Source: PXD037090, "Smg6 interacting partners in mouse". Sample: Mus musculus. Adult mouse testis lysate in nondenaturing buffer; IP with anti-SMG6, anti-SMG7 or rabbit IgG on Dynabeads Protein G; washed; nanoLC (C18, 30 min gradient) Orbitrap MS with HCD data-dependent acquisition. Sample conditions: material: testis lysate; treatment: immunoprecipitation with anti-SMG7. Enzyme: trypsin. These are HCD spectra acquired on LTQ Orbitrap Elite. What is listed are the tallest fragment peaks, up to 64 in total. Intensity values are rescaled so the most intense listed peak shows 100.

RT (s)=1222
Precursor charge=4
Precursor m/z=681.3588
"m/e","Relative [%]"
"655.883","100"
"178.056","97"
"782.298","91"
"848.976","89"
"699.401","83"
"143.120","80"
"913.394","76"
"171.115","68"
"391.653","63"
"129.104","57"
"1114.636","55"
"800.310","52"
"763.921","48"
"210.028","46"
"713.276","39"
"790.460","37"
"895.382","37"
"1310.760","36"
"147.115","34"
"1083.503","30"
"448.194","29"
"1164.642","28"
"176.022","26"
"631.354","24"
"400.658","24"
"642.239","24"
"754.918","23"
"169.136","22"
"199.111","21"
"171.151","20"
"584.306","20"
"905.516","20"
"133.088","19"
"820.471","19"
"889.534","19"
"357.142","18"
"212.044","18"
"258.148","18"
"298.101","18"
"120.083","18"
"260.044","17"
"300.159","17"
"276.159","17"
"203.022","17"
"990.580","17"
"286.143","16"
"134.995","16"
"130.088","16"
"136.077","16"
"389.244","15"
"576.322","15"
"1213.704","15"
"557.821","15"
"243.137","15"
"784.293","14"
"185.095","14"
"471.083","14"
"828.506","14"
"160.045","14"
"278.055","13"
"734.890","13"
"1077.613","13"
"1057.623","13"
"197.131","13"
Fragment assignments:
147.115,y1 +K
276.159,y2 +E
389.244,y3 +L
828.506,y7
1057.623,y9 +TQ
1114.636,y10 +G
557.821,y10^2+
1213.704,y11 +V
1310.760,y12 +P
655.883,y12^2+
699.401,y13^2+ +S
763.921,y14^2+ +E
820.471,y15^2+ +L
848.976,y16^2+ +G
905.516,y17^2+ +L
298.101,b2 +HC(cam)
642.239,b5 +ESQ
713.276,b6 +A
357.142,b6^2+
800.310,b7 +S
400.658,b7^2+
913.394,b8 +L
1083.503,b10 +LG
129.104,y1-18
130.088,y1-17
258.148,y2-18
754.918,y14-18^2+
782.298,b7-18
391.653,b7-18^2+
895.382,b8-18
448.194,b8-18^2+
143.120,int(LG-28)
169.136,int(PV-28)
171.115,int(LG)
185.095,int(SP)
197.131,int(PV)
243.137,int(LE)
300.159,int(GLE)
ID: HC(cam)ESQASLLGLESPVGTQSRPVLEK - 90%
Modified residues: carbamidomethylation on C2 | Error: +11.2 ppm | Intensity explained: 71% | Backbone bonds with an ion: 17 of 24 | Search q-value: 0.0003 | Protein match: RIKEN cDNA 4930407I10 gene (4930407I10Rik, D3Z5T8) | Protein's organism: Mus musculus | Precursor neutral mass: 2721.406 Da